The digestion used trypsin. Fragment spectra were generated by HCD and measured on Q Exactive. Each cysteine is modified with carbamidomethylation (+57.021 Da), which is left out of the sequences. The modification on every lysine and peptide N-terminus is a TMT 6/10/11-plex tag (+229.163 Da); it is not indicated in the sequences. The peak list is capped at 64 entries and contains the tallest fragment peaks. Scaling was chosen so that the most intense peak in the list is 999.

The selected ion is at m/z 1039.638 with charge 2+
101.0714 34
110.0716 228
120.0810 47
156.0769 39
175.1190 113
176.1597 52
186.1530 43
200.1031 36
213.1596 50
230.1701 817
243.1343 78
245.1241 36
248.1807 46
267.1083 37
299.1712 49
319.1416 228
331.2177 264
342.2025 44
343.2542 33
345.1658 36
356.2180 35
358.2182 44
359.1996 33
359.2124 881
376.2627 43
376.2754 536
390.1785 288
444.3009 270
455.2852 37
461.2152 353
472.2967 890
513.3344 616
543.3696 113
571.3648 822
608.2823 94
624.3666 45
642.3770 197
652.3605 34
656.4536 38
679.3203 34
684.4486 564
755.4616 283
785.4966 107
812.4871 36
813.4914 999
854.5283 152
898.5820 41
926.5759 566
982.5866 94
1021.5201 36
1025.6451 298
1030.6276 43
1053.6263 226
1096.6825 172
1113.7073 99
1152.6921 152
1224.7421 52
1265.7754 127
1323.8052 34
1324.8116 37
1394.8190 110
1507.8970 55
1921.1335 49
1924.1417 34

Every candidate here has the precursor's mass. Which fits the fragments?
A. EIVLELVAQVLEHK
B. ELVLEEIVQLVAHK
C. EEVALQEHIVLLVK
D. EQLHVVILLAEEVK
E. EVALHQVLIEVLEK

Candidate A.

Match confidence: 0.99
Explained peaks:
| m/z | ion |
|---|---|
| 813.4914 | b5 |
| 472.2967 | b2 |
| 359.2124 | b1 |
| 571.3648 | b3 |
| 230.1701 | tag ion |
| 513.3344 | y2 |
| 926.5759 | b6 |
| 684.4486 | b4 |
| 376.2754 | y1 |
| 1025.6451 | b7 |
| 755.4616 | y4 |
| 444.3009 | a2 |
| 331.2177 | a1 |
| 110.0716 | immonium H |
| 1053.6263 | y7 |
| 642.3770 | y3 |
| 1096.6825 | b8 |
| 1152.6921 | y8 |
| 854.5283 | y5 |
| 1265.7754 | y9 |
| 543.3696 | a3 |
| 1394.8190 | y10 |
| 785.4966 | a5 |
| 982.5866 | y6 |
| 243.1343 | internal LE |
| 1507.8970 | y11 |
| 1224.7421 | b9 |
| 213.1596 | internal IV |
| 299.1712 | internal VAQ |
| 624.3666 | y3-H2O |
| 342.2025 | internal VLE |
| 1030.6276 | prec-H2O(2+) |
| 898.5820 | a6 |
| 656.4536 | a4 |
| 267.1083 | internal EH |
| 1324.8116 | b10 M+1 |
| 455.2852 | internal IVLE |
| 200.1031 | internal AQ |
| 356.2180 | internal LEL |
| 1323.8052 | b10 |
| 101.0714 | immonium Q |